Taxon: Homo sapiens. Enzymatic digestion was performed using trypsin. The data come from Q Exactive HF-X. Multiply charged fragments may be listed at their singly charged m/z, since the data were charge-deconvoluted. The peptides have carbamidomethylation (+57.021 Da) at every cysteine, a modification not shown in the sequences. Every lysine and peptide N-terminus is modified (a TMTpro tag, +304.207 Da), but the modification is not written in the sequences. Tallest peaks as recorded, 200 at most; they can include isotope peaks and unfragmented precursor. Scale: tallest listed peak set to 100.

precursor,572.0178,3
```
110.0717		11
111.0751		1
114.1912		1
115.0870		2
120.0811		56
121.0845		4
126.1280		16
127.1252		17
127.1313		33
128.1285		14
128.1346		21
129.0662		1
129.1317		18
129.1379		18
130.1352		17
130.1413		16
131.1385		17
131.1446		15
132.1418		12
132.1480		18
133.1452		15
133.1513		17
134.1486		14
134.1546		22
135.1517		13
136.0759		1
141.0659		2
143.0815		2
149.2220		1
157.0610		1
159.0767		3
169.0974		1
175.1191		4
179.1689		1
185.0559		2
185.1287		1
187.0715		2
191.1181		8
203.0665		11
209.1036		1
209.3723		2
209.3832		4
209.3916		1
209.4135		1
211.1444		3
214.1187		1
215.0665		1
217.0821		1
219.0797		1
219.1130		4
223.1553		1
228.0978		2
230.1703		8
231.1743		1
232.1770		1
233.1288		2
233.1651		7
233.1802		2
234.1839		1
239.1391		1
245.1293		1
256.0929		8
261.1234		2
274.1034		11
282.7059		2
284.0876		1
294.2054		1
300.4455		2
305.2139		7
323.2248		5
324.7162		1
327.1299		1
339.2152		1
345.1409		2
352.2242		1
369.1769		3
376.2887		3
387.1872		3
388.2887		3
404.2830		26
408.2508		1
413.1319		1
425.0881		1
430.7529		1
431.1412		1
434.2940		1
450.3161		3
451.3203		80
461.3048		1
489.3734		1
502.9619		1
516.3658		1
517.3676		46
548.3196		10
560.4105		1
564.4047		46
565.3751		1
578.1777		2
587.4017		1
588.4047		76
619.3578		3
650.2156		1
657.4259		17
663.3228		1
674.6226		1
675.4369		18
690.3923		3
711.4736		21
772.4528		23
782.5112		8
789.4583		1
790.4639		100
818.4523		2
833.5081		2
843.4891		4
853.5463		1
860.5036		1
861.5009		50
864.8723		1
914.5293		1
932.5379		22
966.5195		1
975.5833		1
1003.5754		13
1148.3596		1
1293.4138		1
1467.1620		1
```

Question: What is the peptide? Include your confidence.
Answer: VLASDAAAFLK (99%)

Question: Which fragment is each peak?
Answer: 451.32 [y1 +K]; 564.40 [y2 +L]; 282.71 [y2(2+)]; 711.47 [y3 +F]; 782.51 [y4 +A]; 853.55 [y5 +A]; 404.28 [b1 +V]; 517.37 [b2 +L]; 588.40 [b3 +A]; 675.44 [b4 +S]; 790.46 [b5 +D]; 861.50 [b6 +A]; 932.54 [b7 +A]; 1003.58 [b8 +A]; 434.29 [y1-17]; 657.43 [b4-18]; 772.45 [b5-18]; 843.49 [b6-18]; 914.53 [b7-18]; 376.29 [a1]; 489.37 [a2]; 560.41 [a3]; 833.51 [a6]; 975.58 [a8]; 115.09 [int. AA-28]; 141.07 [int. AS-18]; 143.08 [int. AA]; 159.08 [int. AS]; 185.06 [int. SD-18]; 185.13 [int. LA]; 187.07 [int. DA]; 191.12 [int. AF-28]; 203.07 [int. SD]; 214.12 [int. AAA]; 219.11 [int. AF]; 256.09 [int. ASD-18]; 274.10 [int. ASD]; 345.14 [int. ASDA]; 387.19 [int. LASD]; 120.08 [imm(F)]; 305.21 [intact tag]; 126.13 [reporter]; 127.13 [reporter]; 127.13 [reporter]; 128.13 [reporter]; 128.13 [reporter]; 129.13 [reporter]; 129.14 [reporter]; 130.14 [reporter]; 130.14 [reporter]; 131.14 [reporter]; 131.14 [reporter]; 132.14 [reporter]; 132.15 [reporter]; 133.15 [reporter]; 133.15 [reporter]; 134.15 [reporter]; 134.15 [reporter]; 135.15 [reporter]; 121.08 [imm(F) 13C]

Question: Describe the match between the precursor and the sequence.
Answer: A theoretical m/z of 572.0180 puts the error at -0.4 ppm.

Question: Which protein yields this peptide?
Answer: Epidermal growth factor receptor substrate 15 (EPS15, P42566), residues 34 to 44.

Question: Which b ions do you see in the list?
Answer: b1, b2, b3, b4, b5, b6, b7 and b8.

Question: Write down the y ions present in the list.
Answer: y1, y2, y3, y4 and y5.